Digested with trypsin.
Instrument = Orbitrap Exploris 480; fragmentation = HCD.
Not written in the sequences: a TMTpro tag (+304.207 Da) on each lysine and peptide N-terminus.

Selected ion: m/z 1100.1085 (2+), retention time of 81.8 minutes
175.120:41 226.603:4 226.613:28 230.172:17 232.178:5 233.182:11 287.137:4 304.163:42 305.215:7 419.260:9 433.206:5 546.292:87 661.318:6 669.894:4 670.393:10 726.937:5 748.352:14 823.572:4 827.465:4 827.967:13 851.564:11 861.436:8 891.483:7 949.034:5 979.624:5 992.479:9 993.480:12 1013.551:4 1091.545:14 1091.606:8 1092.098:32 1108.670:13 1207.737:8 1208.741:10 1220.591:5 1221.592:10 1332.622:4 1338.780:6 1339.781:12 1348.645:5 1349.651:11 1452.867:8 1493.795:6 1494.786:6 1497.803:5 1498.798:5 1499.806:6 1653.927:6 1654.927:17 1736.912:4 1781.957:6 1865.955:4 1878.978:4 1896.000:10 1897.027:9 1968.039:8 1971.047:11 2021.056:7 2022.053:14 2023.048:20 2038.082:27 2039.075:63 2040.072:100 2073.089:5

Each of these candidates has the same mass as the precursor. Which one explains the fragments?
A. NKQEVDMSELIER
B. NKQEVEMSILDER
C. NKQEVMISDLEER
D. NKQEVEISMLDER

(C)

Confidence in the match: firm, 99%
Labelled peaks:
175.120 → y1
287.137 → y2-NH3
304.163 → y2
305.215 → cleaved tag
419.260 → b1
433.206 → y3
546.292 → y4
661.318 → y5
669.894 → b6²⁺
748.352 → y6
823.572 → a2
827.465 → b9²⁺
851.564 → b2
861.436 → y7
979.624 → b3
992.479 → y8
1091.545 → y9
1108.670 → b4
1207.737 → b5
1208.741 → b5 iso1
1220.591 → y10
1338.780 → b6
1348.645 → y11
1653.927 → b9